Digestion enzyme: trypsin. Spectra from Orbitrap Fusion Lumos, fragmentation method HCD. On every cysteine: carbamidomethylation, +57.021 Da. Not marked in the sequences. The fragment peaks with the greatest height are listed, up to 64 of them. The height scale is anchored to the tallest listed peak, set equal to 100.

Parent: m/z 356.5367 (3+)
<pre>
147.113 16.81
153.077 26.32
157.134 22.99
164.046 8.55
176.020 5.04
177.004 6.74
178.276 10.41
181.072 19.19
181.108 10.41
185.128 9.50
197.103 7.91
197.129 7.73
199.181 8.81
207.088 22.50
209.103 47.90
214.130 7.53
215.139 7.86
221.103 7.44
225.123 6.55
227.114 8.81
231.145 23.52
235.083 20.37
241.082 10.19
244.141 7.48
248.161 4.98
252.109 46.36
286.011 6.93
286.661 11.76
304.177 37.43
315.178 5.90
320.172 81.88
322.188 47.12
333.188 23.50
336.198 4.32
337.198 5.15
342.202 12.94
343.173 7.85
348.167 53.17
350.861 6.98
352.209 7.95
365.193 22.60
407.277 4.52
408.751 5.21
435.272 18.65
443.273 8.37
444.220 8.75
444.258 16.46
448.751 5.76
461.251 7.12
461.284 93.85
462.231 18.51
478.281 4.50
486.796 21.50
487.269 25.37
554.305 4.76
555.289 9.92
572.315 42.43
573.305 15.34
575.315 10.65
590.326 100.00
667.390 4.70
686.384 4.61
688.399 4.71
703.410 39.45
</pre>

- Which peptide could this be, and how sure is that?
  {"(carb)-HALLEGRTK": "85%"}

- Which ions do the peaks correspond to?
  147.113 (y1 +K) | 248.161 (y2 +T) | 461.284 (y4 +GR) | 231.145 (y4^2+) | 590.326 (y5 +E) | 703.410 (y6 +L) | 352.209 (y6^2+) | 408.751 (y7^2+ +L) | 181.072 (b1 +(carb)-H) | 252.109 (b2 +A) | 365.193 (b3 +L) | 478.281 (b4 +L) | 461.251 (b8^2+) | 443.273 (y4-18) | 444.258 (y4-17) | 572.315 (y5-18) | 573.305 (y5-17) | 286.661 (y5-18^2+) | 686.384 (y6-17) | 153.077 (a1) | 337.198 (a3) | 350.861 (parent-17^3+) | 157.134 (int AL-28) | 185.128 (int AL) | 214.130 (int GR) | 315.178 (int GRT) | 343.173 (int EGR) | 444.220 (int EGRT)

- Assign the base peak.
  m/z 590.326 is identified as y5, representing the last 5 residues (EGRTK), charge 1+.

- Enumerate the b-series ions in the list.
  b1, b2, b3, b4 and b8.